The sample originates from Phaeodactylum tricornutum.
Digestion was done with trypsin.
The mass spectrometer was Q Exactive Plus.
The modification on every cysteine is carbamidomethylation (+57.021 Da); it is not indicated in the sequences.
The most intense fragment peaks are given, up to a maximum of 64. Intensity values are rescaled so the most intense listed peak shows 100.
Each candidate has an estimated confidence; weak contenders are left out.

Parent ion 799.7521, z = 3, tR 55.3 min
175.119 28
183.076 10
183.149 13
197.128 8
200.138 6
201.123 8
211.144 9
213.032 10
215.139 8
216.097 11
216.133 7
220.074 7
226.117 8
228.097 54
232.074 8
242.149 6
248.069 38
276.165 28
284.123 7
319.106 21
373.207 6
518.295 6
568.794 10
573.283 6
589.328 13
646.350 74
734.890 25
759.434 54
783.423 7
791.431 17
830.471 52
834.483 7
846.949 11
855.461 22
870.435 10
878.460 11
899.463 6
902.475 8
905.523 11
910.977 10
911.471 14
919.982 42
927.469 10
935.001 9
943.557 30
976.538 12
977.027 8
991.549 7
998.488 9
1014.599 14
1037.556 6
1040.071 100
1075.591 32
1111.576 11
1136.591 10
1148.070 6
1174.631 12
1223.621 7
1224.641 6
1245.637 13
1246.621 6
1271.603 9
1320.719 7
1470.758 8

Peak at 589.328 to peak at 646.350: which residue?
Taking the difference yields 57.022, in agreement with glycine (G), residue mass 57.021.

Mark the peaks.
* 175.12 = y1+
* 276.17 = y2+
* 518.30 = y4+
* 589.33 = y5+
* 646.35 = y6+
* 759.43 = y7+
* 830.47 = y8+
* 943.56 = y9+
* 1014.60 = y10+
* 1174.63 = y11+
* 1470.76 = y14+
* 878.46 = y16++
* 935.00 = y17++
* 991.55 = y18++
* 1040.07 = y19++
* 1075.59 = y20++
* 248.07 = b2+
* 319.11 = b3+
* 927.47 = b8+
* 1223.62 = b11+
* 220.07 = a2+
* 183.15 = internal-PI-CO
* 211.14 = internal-PI
* 226.12 = internal-PQ
* 232.07 = internal-CA
* 242.15 = internal-AIG

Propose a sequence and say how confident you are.
SCAPIIREPQACALAIGALETR (99%)

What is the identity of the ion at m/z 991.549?
That's y18++ at m/z 991.549, in other words the last 18 residues (IIREPQACALAIGALETR), charge 2+.

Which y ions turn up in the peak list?
y1, y2, y4, y5, y6, y7, y8, y9, y10, y11, y14, y16, y17, y18, y19 and y20.

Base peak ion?
m/z 1040.071 = y19++; the last 19 residues (PIIREPQACALAIGALETR), charge 2+.

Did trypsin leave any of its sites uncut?
1 missed: after R7.